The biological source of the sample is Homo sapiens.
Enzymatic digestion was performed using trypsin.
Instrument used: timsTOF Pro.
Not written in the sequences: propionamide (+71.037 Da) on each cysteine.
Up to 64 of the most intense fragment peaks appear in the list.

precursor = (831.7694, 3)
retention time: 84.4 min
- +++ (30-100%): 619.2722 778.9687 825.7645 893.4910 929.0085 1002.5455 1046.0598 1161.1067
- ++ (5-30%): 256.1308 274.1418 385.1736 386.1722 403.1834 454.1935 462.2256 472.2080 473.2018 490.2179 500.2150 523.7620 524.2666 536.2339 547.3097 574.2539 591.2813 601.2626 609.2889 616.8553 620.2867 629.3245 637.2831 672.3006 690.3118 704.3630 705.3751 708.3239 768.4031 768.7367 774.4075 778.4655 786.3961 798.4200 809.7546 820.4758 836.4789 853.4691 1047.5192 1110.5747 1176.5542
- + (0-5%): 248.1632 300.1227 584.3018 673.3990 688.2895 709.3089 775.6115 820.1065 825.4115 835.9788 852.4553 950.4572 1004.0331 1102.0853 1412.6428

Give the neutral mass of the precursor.
Subtract 1.00728 from the m/z and multiply the result by 3: 2492.286 Da.

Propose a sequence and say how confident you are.
TATESFAS(+27.99)DPILYRPVAVALDTK (90%)

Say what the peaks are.
| m/z | ion |
|---|---|
| 248.1632 | y2 |
| 256.1308 | b3-18 |
| 274.1418 | b3 |
| 385.1736 | b4-18 |
| 403.1834 | b4 |
| 472.2080 | b5-18 |
| 490.2179 | b5 |
| 547.3097 | y5 |
| 609.2889 | a6 |
| 616.8553 | y11(2+) |
| 619.2722 | b6-18 |
| 637.2831 | b6 |
| 673.3990 | y12(2+) |
| 690.3118 | b7-18 |
| 708.3239 | b7 |
| 774.4075 | y21(3+) |
| 778.4655 | y14(2+) |
| 778.9687 | y14(2+) iso1 |
| 825.7645 | precursor-18(3+) |
| 835.9788 | y15(2+) |
| 836.4789 | y15(2+) iso1 |
| 893.4910 | y16(2+) |
| 929.0085 | y17(2+) |
| 1002.5455 | y18(2+) |
| 1046.0598 | y19(2+) |
| 1110.5747 | y20(2+) |
| 1161.1067 | y21(2+) |